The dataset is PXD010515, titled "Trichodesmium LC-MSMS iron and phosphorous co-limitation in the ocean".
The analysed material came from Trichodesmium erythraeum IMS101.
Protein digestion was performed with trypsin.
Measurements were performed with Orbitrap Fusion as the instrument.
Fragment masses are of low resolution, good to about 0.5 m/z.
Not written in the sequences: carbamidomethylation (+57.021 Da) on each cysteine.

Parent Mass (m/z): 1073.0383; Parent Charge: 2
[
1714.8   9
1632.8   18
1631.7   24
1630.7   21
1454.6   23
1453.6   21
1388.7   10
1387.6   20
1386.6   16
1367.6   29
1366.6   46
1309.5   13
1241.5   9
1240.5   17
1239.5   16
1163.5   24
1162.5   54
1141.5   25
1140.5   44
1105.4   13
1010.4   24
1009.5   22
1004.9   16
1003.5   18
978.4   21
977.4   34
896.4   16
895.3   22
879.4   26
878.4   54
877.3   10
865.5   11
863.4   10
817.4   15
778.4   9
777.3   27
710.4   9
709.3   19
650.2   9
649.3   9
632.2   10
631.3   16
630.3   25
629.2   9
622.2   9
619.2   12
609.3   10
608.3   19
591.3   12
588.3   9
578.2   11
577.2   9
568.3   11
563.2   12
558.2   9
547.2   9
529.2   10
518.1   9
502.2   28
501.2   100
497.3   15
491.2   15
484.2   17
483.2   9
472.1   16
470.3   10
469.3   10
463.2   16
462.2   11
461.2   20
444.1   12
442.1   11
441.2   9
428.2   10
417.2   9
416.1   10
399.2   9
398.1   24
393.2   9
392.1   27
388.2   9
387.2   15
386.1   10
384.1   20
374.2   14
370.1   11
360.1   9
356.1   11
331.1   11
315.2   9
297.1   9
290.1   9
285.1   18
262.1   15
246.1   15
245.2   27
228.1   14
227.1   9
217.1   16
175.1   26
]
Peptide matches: {"IGVSGTPFFVMNGETFSGAVK": 0.90}
Elemental formula: C98H149N23O29S
Error: +0.4 ppm
Explained intensity: 23%
Bonds covered: 10 of 20
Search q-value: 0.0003
From protein: DSBA oxidoreductase (Tery_2607, Q111M2)
Neutral mass: 2144.062 Da
Stretches of unproven order: I1-T6, P7-F8, G13-E14, G18-K21
Fragment ions:
  228.1 y2-H2O
  356.1 y4-H2O
  374.2 y4
  386.1 a5
  461.2 y5
  497.3 b6-H2O
  591.3 y6-NH3
  608.3 y6
  609.3 y6 isotope
  709.3 y7
  710.4 y7 isotope
  878.4 a9 or y9-NH3
  895.3 y9
  1009.5 y10
  1140.5 y11
  1141.5 y11 isotope
  1239.5 y12
  1386.6 y13
  1630.7 y15
  1631.7 y15 isotope